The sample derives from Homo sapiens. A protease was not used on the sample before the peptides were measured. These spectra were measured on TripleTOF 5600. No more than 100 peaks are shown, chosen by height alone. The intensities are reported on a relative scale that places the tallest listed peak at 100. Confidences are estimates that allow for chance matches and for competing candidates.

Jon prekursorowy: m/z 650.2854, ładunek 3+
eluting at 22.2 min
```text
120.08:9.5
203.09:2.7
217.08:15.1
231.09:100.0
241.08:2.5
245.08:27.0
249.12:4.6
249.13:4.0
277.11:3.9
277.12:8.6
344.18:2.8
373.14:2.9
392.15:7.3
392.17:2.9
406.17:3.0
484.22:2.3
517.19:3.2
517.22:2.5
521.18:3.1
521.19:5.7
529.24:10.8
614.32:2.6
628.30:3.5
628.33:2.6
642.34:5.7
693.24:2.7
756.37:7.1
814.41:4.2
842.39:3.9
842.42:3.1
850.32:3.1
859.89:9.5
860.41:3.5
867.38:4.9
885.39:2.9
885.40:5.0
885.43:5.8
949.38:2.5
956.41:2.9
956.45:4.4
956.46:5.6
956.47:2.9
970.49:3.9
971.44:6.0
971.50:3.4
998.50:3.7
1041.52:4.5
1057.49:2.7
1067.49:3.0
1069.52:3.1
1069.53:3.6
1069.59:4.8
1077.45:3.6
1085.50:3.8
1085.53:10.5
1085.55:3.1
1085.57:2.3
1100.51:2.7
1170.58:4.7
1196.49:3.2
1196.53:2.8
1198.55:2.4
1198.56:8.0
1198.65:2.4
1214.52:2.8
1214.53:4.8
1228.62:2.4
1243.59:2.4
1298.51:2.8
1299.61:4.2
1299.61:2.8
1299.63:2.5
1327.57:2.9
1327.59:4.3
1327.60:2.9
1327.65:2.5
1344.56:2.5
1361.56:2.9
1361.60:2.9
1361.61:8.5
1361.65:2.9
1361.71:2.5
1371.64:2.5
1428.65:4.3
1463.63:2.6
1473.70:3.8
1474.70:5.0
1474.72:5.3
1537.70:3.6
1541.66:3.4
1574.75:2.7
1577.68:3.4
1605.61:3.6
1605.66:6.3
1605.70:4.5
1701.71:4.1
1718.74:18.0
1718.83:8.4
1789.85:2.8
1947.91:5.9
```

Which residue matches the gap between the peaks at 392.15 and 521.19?
Gap of 129.04 observed, consistent with residue mass 129.04 for glutamate (E).

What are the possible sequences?
DEFEEAEQVREENLPD
Probability: 99%

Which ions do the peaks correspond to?
231.09: y2
344.18: y3
971.44: y8
1228.62: y10
1299.61: y11
1428.65: y12
245.08: b2
392.15: b3
521.19: b4
850.32: b7
1077.45: b9
1605.66: b13
1718.74: b14
859.89: b14++
1344.56: b11-H2O
1701.71: b14-NH3
217.08: a2
1577.68: a13
277.12: EF internal
373.14: EEN internal
406.17: EFE internal
529.24: REEN internal
120.08: imm F